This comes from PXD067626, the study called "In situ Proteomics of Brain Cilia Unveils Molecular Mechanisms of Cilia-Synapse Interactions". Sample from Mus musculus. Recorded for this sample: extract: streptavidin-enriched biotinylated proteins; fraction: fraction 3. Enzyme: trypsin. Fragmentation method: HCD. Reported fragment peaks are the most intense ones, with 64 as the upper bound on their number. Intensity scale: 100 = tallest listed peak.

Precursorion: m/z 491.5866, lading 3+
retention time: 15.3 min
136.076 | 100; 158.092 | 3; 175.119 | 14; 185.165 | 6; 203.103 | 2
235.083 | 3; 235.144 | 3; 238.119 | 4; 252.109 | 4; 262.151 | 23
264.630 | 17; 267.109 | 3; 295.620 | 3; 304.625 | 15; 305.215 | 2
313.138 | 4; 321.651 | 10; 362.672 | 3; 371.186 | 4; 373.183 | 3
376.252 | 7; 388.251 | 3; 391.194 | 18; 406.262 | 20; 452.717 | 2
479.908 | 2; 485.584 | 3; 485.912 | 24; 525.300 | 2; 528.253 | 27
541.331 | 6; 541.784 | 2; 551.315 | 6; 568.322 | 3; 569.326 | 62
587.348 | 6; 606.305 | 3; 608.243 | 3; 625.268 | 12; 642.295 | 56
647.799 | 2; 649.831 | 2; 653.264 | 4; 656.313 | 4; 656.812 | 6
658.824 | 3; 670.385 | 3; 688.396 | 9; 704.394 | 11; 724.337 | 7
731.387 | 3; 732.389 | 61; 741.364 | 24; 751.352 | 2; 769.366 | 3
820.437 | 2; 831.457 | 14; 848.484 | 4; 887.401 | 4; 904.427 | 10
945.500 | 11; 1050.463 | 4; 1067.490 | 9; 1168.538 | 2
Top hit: (tmtpro)-TYYVNHESR
Match probability: 99%
Other possibilities: none
PTMs: a TMTpro tag on the N-terminus; Molecular formula: C59[13C]7H98N16[15N]2O20; Theoretical neutral mass: 1471.7380 Da; Error: -0.0 ppm; Backbone bonds with an ion: 8 of 8; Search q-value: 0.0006; Protein: E3 ubiquitin-protein ligase NEDD4 (Nedd4, P46935); Protein positions: 265-273; Measured neutral mass: 1471.738 Da
Peaks accounted for: 136.08 (imm Y) | 569.33 (b2+) | 732.39 (b3+) | 642.30 (y5+) | 528.25 (y4+) | 741.36 (y6+) | 485.91 (precursor-NH3+++) | 262.15 (y2+) | 406.26 (b1+) | 391.19 (y3+) | 264.63 (y4++) | 175.12 (y1+) | 831.46 (b4+) | 625.27 (y5-NH3+) | 945.50 (b5+) | 704.39 (a3+) | 904.43 (y7+) | 321.65 (y5++) | 1067.49 (y8+) | 724.34 (y6-NH3+) | 541.33 (a2+) | 551.32 (b2-H2O+) | 252.11 (int NH) | 313.14 (y5-NH3++) | 371.19 (y6++) | 1050.46 (y8-NH3+) | 887.40 (y7-NH3+) | 485.58 (precursor-H2O+++) | 267.11 (int HE) | 362.67 (y6-NH3++) | 158.09 (y1-NH3+) | 373.18 (y3-H2O+) | 606.31 (b7++) | 452.72 (y7++) | 541.78 (b6++) | 305.22 (whole tag)